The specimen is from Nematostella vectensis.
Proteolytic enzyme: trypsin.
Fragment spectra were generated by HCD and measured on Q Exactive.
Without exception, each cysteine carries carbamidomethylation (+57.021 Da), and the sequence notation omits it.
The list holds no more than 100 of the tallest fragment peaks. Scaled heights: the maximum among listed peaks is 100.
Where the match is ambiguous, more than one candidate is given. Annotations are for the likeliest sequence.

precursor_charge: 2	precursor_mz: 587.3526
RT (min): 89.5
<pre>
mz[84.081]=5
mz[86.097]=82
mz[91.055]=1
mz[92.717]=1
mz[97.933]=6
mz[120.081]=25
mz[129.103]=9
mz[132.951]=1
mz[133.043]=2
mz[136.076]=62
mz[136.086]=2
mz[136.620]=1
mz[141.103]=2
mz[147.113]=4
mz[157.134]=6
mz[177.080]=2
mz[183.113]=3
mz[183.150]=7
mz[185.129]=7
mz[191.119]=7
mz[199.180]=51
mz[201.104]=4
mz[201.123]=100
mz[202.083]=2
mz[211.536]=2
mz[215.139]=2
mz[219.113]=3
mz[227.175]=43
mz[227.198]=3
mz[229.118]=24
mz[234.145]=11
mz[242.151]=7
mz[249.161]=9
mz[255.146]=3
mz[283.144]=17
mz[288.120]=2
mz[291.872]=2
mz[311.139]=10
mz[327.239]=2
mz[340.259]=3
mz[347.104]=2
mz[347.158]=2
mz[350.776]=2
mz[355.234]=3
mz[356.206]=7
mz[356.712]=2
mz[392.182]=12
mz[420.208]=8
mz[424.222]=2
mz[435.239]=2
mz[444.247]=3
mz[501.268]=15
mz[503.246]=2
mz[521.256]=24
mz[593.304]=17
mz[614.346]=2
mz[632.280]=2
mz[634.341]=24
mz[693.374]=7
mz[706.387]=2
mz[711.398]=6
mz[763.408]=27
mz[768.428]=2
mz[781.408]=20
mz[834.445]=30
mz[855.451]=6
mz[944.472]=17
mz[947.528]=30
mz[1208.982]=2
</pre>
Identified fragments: y5 (593.30); y6 (706.39); y7 (763.41); y8 (834.45); y9 (947.53); b2 (227.18); b3 (340.26); y2-17 (255.15); a2 (199.18); internal-IA-28 (157.13); internal-IS-18 (183.11); internal-IA (185.13); internal-IS (201.12); internal-IAG (242.15); internal-IIAG (355.23); imm L/I (86.10); imm Y (136.08)
Shortlist: {"LIIAGISAYPR": "99%"}
Mass error: -0.9 ppm | Bonds covered: 5 of 10 | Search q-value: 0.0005 | From protein: Serine hydroxymethyltransferase (NEMVEDRAFT_v1g129467, A7SS63) | Location: 187-197 | Observed mass: 1172.691 Da
Another precursor seems to contribute: DIYFITGESK, charge 2, m/z 586.79; its peaks: y1 (147.11); b2 (229.12); y2 (234.15); b3 (392.18); y4 (420.21); y5 (521.26); y6 (634.34); y7 (781.41); y8 (944.47)